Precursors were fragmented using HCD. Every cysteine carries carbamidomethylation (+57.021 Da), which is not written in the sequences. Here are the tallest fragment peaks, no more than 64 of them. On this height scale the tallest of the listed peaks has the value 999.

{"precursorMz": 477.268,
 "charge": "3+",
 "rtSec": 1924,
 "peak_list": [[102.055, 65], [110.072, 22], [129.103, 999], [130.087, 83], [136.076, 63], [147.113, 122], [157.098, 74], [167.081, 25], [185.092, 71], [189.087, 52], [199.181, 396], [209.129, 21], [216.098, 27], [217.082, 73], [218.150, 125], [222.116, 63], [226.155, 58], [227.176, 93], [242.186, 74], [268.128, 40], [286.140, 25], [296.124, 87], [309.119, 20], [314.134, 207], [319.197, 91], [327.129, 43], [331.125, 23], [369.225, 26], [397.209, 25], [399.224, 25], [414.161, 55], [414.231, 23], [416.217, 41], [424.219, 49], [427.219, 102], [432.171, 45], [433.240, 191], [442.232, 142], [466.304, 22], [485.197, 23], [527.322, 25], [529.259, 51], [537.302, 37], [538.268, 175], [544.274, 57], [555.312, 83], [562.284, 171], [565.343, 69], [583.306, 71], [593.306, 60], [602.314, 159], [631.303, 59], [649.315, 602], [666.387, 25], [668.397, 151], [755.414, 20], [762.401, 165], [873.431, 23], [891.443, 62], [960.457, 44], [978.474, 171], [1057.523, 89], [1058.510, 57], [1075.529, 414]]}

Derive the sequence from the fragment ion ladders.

For precursor m/z 477.268 and charge 3+: neutral mass 1428.782 Da.

Starting from water plus a proton (19.018), the y series reads from the C-terminus:
y1 147.113: +128.095 = K
y2 218.150: +71.037 = A
y3 319.197: +101.047 = T
y4 433.240: +114.043 = N
y5 562.284: +129.044 = E
y6 649.315: +87.031 = S
y7 762.401: +113.086 = L/I
y8 891.443: +129.042 = E
y9 978.474: +87.031 = S
y10 1075.529: +97.055 = P
Mass difference, last y ion to MH+: 354.26 = an unread stretch

b ladder as read from the N-terminus, with a proton (1.007) as the base:
b2 227.176: +226.169 = a gap consistent with L/I + L/I
b? 668.397: +441.221 = an unread stretch

Given the precursor mass, the b ion at 227.176 and the y ion at 1075.529 break bonds that are 128.09 apart: K

Sequence with mass gaps: [226.169 Da]KPSELSENTAK. L is written for L/I.

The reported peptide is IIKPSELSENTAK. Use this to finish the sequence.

II accounts for the 226.169 gap (calc. 226.168).
Calculated mass 1428.782 Da; observed 1428.782 Da.

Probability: 99%
Fragment annotation: E immonium = 102.055, y1-H2O = 129.103, y1-NH3 = 130.087, y1 = 147.113, int PS-CO = 157.098, int PS-H2O = 167.081, int PS = 185.092, int SE-CO = 189.087, a2 = 199.181, int NT = 216.098, int SE = 217.082, y2 = 218.150, int KP = 226.155, b2 = 227.176, int IK = 242.186, int PSE-H2O = 296.124, int PSE = 314.134, y3 = 319.197, int SEN = 331.125, y4-NH3 = 416.217, int PSEL = 427.219, int SENT = 432.171, y4 = 433.240, int KPSE = 442.232, y10-H2O++ = 529.259, y10++ = 538.268, y5-H2O = 544.274, y5 = 562.284, y11-H2O++ = 593.306, y11++ = 602.314, y6-H2O = 631.303, y6 = 649.315, b6 = 668.397, y7 = 762.401, y8-H2O = 873.431, y8 = 891.443, y9-H2O = 960.457, y9 = 978.474, y10-H2O = 1057.523, y10-NH3 = 1058.510, y10 = 1075.529